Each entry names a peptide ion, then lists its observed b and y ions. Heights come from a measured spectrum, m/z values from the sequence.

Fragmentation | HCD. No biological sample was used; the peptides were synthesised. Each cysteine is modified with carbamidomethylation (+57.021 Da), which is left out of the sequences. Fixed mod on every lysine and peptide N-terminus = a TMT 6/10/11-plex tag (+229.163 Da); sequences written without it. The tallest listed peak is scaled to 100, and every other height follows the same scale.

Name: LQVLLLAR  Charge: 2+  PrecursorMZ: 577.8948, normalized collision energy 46
picco 175.119: 100 (y1)
picco 246.156: 12 (y2)
picco 343.254: 48 (b1)
picco 359.240: 11 (y3)
picco 471.313: 90 (b2)
picco 472.324: 20 (y4)
picco 570.381: 100 (b3)
picco 585.408: 11 (y5)
picco 683.465: 90 (b4)
picco 684.477: 31 (y6)
picco 796.549: 31 (b5)
picco 812.535: 19 (y7)
picco 909.633: 3 (b6)

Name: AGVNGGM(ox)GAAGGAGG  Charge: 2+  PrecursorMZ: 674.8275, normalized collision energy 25
picco 133.061: 17 (y2)
picco 204.098: 33 (y3)
picco 261.119: 19 (y4)
picco 318.141: 75 (y5)
picco 389.178: 58 (y6)
picco 457.297: 19 (b3)
picco 460.215: 8 (y7)
picco 517.237: 14 (y8)
picco 571.340: 22 (b4)
picco 685.383: 17 (b6)
picco 832.418: 47 (b7)
picco 889.440: 33 (b8)
picco 960.477: 100 (b9)
picco 1031.514: 97 (b10)
picco 1088.536: 36 (b11)
picco 1145.557: 19 (b12)

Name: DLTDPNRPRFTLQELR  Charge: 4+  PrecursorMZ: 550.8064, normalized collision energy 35
picco 175.119: 5 (y1)
picco 288.203: 12 (y2)
picco 345.197: 4 (b1)
picco 417.246: 1 (y3)
picco 458.281: 3 (b2)
picco 509.623: 100 (y12+++)
picco 545.304: 3 (y4)
picco 559.329: 2 (b3)
picco 580.333: 4 (y9++)
picco 619.343: 1 (y15+++)
picco 638.341: 3 (b14+++)
picco 658.388: 1 (y5)
picco 674.356: 29 (b4)

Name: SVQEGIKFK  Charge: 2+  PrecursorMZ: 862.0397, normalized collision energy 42
picco 317.202: 100 (b1)
picco 376.276: 44 (y1)
picco 416.271: 42 (b2)
picco 523.344: 38 (y2)
picco 525.857: 8 (y5++)
picco 544.329: 36 (b3)
picco 673.372: 28 (b4)
picco 730.393: 44 (b5)
picco 843.477: 21 (b6)
picco 880.602: 22 (y3)
picco 993.686: 4 (y4)
picco 1050.708: 17 (y5)
picco 1179.750: 8 (y6)
picco 1200.735: 9 (b7)
picco 1406.877: 5 (y8)

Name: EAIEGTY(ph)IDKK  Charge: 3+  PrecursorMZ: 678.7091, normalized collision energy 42
picco 359.213: 84 (b1)
picco 367.270: 99 (y2++)
picco 376.276: 100 (y1)
picco 424.784: 8 (y3++)
picco 430.250: 89 (b2)
picco 481.326: 8 (y4++)
picco 543.334: 49 (b3)
picco 672.377: 43 (b4)
picco 681.875: 19 (y7++)
picco 729.398: 19 (b5)
picco 733.534: 20 (y2)
picco 802.939: 4 (y9++)
picco 829.926: 6 (b10++)
picco 830.446: 18 (b6)
picco 838.457: 5 (y10++)
picco 848.561: 12 (y3)
picco 961.645: 5 (y4)
picco 1301.586: 8 (b9)

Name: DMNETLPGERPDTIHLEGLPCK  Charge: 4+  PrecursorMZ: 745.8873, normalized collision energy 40
picco 317.183: 18 (y3++)
picco 345.197: 12 (b1)
picco 376.276: 43 (y1)
picco 476.238: 9 (b2)
picco 536.306: 40 (y2)
picco 590.281: 11 (b3)
picco 633.359: 100 (y3)
picco 645.986: 4 (b15+++)
picco 686.840: 6 (b10++)
picco 719.323: 17 (b4)
picco 726.695: 1 (b17+++)
picco 746.443: 20 (y4)
picco 792.880: 58 (b12++)
picco 803.465: 10 (y5)
picco 820.371: 20 (b5)
picco 843.404: 54 (b13++)
picco 879.451: 2 (y21+++)
picco 899.946: 44 (b14++)
picco 932.507: 8 (y6)
picco 933.455: 16 (b6)
picco 947.506: 2 (y14++)
picco 968.475: 12 (b15++)
picco 1024.543: 1 (y16++)
picco 1025.017: 2 (b16++)
picco 1045.591: 3 (y7)
picco 1089.539: 2 (b17++)
picco 1118.049: 2 (b18++)
picco 1216.572: 2 (b9)

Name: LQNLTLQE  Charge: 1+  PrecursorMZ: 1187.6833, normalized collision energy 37
picco 276.119: 4 (y2)
picco 343.254: 63 (b1)
picco 471.313: 62 (b2)
picco 585.356: 100 (b3)
picco 698.440: 49 (b4)
picco 799.488: 44 (b5)
picco 912.572: 11 (b6)
picco 1040.630: 4 (b7)

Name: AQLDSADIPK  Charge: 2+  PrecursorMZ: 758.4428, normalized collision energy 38
picco 301.207: 21 (b1)
picco 376.276: 18 (y1)
picco 429.266: 27 (b2)
picco 473.328: 100 (y2)
picco 542.350: 10 (b3)
picco 586.413: 29 (y3)
picco 657.377: 33 (b4)
picco 701.440: 5 (y4)
picco 744.409: 7 (b5)
picco 772.477: 3 (y5)
picco 815.446: 6 (b6)
picco 859.509: 11 (y6)
picco 930.473: 68 (b7)
picco 974.536: 5 (y7)
picco 1043.557: 17 (b8)
picco 1087.620: 3 (y8)
picco 1215.678: 2 (y9)